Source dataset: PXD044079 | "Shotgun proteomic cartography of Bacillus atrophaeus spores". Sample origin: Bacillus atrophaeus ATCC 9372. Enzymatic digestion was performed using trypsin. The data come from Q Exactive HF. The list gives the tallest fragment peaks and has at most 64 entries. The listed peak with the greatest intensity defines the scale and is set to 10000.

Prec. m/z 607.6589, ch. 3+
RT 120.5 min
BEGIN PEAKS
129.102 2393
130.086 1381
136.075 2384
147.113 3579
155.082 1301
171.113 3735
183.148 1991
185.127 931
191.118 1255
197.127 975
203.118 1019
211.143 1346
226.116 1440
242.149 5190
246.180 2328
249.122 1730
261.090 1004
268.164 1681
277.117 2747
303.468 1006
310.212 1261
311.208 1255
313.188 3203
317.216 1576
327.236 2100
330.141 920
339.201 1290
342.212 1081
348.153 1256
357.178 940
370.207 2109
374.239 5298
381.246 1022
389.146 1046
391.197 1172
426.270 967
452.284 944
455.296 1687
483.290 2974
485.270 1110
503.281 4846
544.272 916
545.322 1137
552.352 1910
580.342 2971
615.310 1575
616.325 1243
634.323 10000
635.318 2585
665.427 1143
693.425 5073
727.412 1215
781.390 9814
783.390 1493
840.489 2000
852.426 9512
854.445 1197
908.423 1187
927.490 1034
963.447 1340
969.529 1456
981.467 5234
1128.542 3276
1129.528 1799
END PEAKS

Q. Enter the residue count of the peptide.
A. 18 residues in total.

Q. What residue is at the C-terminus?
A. Lysine, K.

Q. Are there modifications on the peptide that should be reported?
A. No.

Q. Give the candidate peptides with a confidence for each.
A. IGAIAGPLFEAFMEGAVK
Confidence: 99%

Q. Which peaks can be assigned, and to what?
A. y1-H2O 129.102; y1-NH3 130.086; y1 147.113; GP internal 155.082; b2 171.113; PL-CO internal 183.148; AI internal 185.127; PL internal 211.143; AGP internal 226.116; b3 242.149; y2 246.180; FE-CO internal 249.122; ME internal 261.090; GPL internal 268.164; FE internal 277.117; GAIA internal 313.188; y3 317.216; IAGP internal 339.201; FEA internal 348.153; EGAV internal 357.178; y4 374.239; MEGA internal 389.146; y7 2+ 391.197; b5 426.270; a6 455.296; b6 483.290; y5-H2O 485.270; y5 503.281; a7 552.352; b7 580.342; y6 634.323; a8 665.427; b8 693.425; y7 781.390; b9 840.489; y8 852.426; y17 2+ 854.445; y9-H2O 963.447; b10 969.529; y9 981.467; y10 1128.542

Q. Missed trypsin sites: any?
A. None were missed.